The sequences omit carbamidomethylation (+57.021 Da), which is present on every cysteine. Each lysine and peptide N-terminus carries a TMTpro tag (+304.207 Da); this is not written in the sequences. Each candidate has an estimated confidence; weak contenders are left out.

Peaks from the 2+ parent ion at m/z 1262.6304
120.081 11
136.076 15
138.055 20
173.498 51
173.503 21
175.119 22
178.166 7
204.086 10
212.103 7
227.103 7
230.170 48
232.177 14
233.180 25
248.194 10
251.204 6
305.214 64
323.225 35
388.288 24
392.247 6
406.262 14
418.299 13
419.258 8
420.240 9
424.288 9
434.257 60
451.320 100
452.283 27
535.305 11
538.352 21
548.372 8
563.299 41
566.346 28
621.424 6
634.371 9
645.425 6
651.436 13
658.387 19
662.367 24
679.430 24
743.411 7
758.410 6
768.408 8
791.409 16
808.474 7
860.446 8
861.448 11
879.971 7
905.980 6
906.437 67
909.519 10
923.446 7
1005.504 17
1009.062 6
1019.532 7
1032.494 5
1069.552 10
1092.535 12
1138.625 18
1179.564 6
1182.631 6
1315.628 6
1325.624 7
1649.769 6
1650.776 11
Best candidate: EEVEDVSSYLCTELDK
Certainty: 99%
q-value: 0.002 | Protein: C-Jun-amino-terminal kinase-interacting protein 3 (Mapk8ip3, A6HCY7) | Position in protein: 500-515 | Measured neutral mass: 2523.246 Da
Fragment matches: imm Y = 136.08 | intact tag = 305.21 | a1 = 406.26 | b1 = 434.26 | y1 = 451.32 | a2 = 535.31 | b2 = 563.30 | y2 = 566.35 | a3 = 634.37 | b3 = 662.37 | y3 = 679.43 | b4 = 791.41 | y4 = 808.47 | b5 = 906.44 | y5 = 909.52 | y13-NH3 2+ = 923.45 | b6 = 1005.50 | y6 = 1069.55 | b7 = 1092.54 | b8 = 1179.56 | y7 = 1182.63

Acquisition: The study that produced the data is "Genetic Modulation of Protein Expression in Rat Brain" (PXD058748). The sample comes from Rattus norvegicus. The sample: material: whole brain. The peptides come from proteins digested with trypsin. Fragmentation: HCD; instrument: Orbitrap Fusion.